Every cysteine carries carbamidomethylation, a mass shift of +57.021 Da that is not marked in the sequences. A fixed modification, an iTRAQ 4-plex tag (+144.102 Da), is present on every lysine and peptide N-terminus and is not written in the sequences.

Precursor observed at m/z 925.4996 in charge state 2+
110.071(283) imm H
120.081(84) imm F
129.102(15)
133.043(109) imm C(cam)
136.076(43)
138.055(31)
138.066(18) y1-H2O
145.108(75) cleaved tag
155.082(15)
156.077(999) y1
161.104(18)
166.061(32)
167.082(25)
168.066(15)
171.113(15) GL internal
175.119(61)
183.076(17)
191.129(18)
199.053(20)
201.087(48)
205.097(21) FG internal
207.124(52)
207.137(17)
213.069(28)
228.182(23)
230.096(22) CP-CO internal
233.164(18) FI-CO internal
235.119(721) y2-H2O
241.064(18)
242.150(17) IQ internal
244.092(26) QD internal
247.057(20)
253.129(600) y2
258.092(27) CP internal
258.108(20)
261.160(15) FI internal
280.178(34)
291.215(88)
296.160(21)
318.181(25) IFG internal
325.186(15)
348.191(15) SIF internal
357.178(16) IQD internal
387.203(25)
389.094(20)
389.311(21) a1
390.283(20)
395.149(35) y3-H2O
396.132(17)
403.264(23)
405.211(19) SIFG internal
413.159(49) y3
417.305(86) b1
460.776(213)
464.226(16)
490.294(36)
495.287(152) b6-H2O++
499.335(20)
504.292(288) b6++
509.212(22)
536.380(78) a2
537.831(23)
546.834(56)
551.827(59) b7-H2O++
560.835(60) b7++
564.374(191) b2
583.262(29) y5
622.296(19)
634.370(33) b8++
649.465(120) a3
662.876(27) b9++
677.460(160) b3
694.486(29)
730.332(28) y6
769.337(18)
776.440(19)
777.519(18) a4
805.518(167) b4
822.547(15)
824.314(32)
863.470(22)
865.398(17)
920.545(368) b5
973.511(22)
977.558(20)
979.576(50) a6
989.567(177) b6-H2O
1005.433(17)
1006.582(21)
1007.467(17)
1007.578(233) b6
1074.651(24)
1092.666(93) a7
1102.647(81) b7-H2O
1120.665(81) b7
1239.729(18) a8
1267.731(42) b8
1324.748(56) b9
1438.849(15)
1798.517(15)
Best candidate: KFIQDSIFGLCPH, high, 99%
Modifications: only the fixed ones | Formula: C80[13C]6H132N20[15N]2O21S | Share of listed intensity explained: 80% | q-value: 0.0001 | Protein match: Protein disulfide-isomerase A3 (Pdia3, P27773) | Location: 234-246 | Protein's organism: Mus musculus | Cleavage: one end was not made by the enzyme

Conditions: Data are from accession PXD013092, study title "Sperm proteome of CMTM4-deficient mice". The sample under study is from Mus musculus. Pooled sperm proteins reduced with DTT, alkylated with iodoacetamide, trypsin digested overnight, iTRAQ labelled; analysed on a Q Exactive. The sample: material: sperm; itraq mix: Cmtm4 knockout and wild type. Proteins were cut into peptides with trypsin. For these measurements the instrument was Q Exactive.